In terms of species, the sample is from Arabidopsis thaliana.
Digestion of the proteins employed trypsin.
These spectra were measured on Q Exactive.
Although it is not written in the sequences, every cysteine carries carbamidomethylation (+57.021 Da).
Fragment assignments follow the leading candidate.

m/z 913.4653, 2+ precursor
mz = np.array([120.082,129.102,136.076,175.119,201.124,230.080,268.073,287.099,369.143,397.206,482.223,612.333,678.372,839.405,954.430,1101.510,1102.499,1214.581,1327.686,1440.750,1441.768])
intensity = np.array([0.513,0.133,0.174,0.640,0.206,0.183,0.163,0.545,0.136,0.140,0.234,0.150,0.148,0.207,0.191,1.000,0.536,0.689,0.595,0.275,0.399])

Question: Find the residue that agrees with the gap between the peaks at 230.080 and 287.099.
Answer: For a gap of 57.019, the match is glycine (G), with residue mass 57.021.

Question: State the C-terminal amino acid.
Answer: Arginine, R.

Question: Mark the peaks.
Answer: 1101.510 = y(9); 1214.581 = y(10); 175.119 = y(1); 1327.686 = y(11); 287.099 = b(3); 120.082 = Imm-F; 1440.750 = y(12); 482.223 = b(5)-NH3; 839.405 = y(7); 954.430 = y(8); 230.080 = b(2); 612.333 = b(6); 369.143 = b(4)-NH3

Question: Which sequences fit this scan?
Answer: DNGVLLIFDEVMTGFR
P(correct): 99%

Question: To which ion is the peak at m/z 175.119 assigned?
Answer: m/z 175.119 is y(1): the last residue (R), charge 1+.

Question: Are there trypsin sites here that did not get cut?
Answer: No, none.